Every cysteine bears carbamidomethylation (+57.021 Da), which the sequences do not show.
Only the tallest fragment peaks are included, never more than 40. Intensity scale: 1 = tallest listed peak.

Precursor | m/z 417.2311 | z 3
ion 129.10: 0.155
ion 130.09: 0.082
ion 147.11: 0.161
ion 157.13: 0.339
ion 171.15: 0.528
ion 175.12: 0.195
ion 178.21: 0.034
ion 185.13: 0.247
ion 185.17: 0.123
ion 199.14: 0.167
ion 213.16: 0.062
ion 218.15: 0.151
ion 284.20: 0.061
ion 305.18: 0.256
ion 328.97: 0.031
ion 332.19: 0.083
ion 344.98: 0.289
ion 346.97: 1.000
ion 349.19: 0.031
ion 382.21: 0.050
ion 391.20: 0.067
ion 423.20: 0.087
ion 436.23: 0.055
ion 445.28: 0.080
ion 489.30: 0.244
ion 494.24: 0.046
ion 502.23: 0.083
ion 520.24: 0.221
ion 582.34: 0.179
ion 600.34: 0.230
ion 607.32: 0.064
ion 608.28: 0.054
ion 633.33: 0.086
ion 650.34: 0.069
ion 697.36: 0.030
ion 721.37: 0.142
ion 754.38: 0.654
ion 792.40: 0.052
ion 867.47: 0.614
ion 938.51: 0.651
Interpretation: KFDELQALSAK [99%]
Calculated monoisotopic mass: 1248.6714 Da | Backbone bonds with an ion: 7 of 10 | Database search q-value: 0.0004 | Protein: Telomere-associated protein RIF1 (LOC113505627, A0A7E5WTS0) | Residues: 1139-1149 | Protein's organism: Trichoplusia ni | Neutral mass: 1248.671 Da
Assigned peaks: [(129.10, "y_1-H2O+"), (130.09, "y_1-NH3+"), (147.11, "y_1+"), (218.15, "y_2+"), (305.18, "y_3+"), (391.20, "b_3+"), (489.30, "y_5+"), (502.23, "b_4-H2O+"), (520.24, "b_4+"), (600.34, "y_6-NH3+"), (633.33, "b_5+")]

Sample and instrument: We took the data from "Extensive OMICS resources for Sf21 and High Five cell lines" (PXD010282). Organisms in this study: Spodoptera frugiperda and Trichoplusia ni. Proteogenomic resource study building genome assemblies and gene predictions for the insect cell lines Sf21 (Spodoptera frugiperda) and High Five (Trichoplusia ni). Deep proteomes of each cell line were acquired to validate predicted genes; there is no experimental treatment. Conditions of this sample: strain: High Five; material: cells; extract: tryptic peptides, high pH reversed-phase prefractionated; method: MaxQuant Andromeda peak list, HCD FTMS. Digested with trypsin. These are deconvoluted peaks, so an ion of higher charge, the precursor included, can appear at its 1+ m/z.